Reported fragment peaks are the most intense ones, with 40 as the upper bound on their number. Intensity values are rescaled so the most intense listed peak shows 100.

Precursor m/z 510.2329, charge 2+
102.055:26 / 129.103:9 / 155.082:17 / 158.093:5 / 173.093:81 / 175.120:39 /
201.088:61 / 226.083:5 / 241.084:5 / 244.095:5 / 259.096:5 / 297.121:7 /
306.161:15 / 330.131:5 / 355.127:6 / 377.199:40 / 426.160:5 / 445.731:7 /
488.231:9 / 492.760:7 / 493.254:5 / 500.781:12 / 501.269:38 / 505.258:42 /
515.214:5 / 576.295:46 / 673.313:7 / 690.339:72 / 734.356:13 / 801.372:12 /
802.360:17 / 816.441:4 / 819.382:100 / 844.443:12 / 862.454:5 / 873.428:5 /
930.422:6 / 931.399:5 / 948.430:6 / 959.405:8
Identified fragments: 175.120 (y(1) +R) | 306.161 (y(2) +M) | 377.199 (y(3) +A) | 505.258 (y(4) +Q) | 576.295 (y(5) +A) | 690.339 (y(6) +N) | 819.382 (y(7) +E) | 948.430 (y(8) +E) | 201.088 (b(2) +AE) | 330.131 (b(3) +E) | 515.214 (b(5) +NA) | 158.093 (y(1)-17) | 488.231 (y(4)-17) | 673.313 (y(6)-17) | 801.372 (y(7)-18) | 802.360 (y(7)-17) | 930.422 (y(8)-18) | 931.399 (y(8)-17) | 426.160 (b(4)-18) | 173.093 (a(2)) | 226.083 (internal EN-18) | 241.084 (internal EE-18) | 244.095 (internal EN) | 259.096 (internal EE) | 102.055 (imm. E)
Peptide call: AEENAQAMR
Est. probability: 0.99
Competing matches: none
Modified residues: none
Elemental formula: C39H66N14O16S
Precursor mass error: +1.0 ppm
Bond coverage: 8 of 8
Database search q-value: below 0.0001
Observed mass: 1018.451 Da

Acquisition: The biological material was derived from Acididesulfobacillus acetoxydans. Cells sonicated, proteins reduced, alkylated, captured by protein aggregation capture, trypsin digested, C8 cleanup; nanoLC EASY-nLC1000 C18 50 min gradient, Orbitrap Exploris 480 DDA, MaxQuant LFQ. The sample: strain: DSM 29876; material: cells; medium: anoxic basal medium with glycerol and yeast extract; time: mid-exponential phase; treatment: nitrate as electron acceptor (20 mM nitrate). Proteolysis: trypsin. Tandem mass spectra were obtained on Orbitrap Exploris 480 by means of HCD fragmentation.